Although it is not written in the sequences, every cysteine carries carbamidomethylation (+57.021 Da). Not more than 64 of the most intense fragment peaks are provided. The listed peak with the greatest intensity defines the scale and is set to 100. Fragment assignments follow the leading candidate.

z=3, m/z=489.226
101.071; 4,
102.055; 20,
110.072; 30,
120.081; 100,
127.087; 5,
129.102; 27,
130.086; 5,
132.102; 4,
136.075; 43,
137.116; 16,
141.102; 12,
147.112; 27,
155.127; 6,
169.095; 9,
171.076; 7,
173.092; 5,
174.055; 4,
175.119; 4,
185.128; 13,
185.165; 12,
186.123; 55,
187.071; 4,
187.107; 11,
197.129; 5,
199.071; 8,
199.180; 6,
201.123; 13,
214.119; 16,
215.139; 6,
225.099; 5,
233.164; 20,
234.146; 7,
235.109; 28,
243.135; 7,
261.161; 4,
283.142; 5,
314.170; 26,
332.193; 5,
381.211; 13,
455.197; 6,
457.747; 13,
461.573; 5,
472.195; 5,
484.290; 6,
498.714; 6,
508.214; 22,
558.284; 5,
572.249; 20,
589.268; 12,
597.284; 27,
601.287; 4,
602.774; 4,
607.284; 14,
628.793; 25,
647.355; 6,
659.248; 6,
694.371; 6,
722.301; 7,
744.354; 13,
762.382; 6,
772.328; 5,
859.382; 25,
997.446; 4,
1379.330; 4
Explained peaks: [(102.06, "imm. E"), (110.07, "imm. H"), (120.08, "imm. F"), (129.10, "y1-H2O"), (130.09, "y1-NH3"), (147.11, "y1"), (234.15, "y2"), (381.21, "y3"), (508.21, "b5"), (589.27, "b6-H2O"), (597.28, "y5"), (607.28, "b6"), (722.30, "b7"), (744.35, "y6"), (859.38, "y7")]
Leading candidate: HPDASVN(+0.98)FSEFSK
Estimated probability: 0.99
Cleavages seen: 7 of 12
Source protein: High mobility group protein B1 (HMGB1, P09429)
Location: 31-43
Order taken from the database: H1-S5, S9-E10

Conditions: This one is from Homo sapiens. The protease used was trypsin. Frag. method: HCD.